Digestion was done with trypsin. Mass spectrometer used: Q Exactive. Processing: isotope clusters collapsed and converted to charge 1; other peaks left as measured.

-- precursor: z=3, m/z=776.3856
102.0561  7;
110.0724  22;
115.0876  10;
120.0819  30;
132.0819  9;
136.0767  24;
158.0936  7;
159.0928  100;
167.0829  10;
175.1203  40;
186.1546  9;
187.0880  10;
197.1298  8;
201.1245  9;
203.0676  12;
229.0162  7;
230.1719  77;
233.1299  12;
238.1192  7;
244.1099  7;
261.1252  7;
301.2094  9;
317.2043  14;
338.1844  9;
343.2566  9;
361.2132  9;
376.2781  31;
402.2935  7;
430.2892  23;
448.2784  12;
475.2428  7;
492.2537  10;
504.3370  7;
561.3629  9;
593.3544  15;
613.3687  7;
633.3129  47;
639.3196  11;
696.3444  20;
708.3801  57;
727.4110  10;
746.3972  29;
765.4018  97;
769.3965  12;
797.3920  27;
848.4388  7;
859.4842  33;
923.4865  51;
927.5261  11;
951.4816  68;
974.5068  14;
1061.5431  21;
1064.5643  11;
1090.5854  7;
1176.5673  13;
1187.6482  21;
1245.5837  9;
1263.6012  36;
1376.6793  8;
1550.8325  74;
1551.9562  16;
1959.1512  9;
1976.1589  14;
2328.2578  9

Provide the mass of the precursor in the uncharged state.
First m/z − 1.00728, then × 3: 2326.135 Da.

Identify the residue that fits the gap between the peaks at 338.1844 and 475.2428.
Subtraction gives 137.0584, which matches the residue mass of histidine (H) (137.0589).

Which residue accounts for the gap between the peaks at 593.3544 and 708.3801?
The separation is 115.0257, consistent with aspartate (D) at residue mass 115.0269.

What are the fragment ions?
110.0724 imm(H) | 136.0767 imm(Y) | 158.0936 y1-NH3 | 159.0928 imm(W) | 175.1203 y1 | 201.1245 internal-IS | 203.0676 internal-SD | 230.1719 intact tag | 244.1099 internal-GW | 317.2043 b1 | 338.1844 y2 | 402.2935 a2 | 430.2892 b2 | 475.2428 y3 | 593.3544 b3 | 633.3129 y5 | 708.3801 b4 | 746.3972 y6 | 765.4018 b5 | 859.4842 y7 | 923.4865 a6 | 951.4816 b6 | 974.5068 y8 | 1061.5431 y9 | 1064.5643 b7 | 1176.5673 y10 | 1245.5837 y11-H2O | 1263.6012 y11 | 1376.6793 y12

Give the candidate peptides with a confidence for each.
(+229.16)-SIYDGWISDSDLIGTHYR
Posterior probability: 0.99

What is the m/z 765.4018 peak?
The ion b5 accounts for m/z 765.4018: the first 5 residues (SIYDG), charge 1+.

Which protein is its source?
ABC-type sugar transporter, periplasmic component (H16_A2498, Q0K8T5), residues 122 to 139; the same sequence is also encoded elsewhere (other genes: 1).

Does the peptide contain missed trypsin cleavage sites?
Count: 0.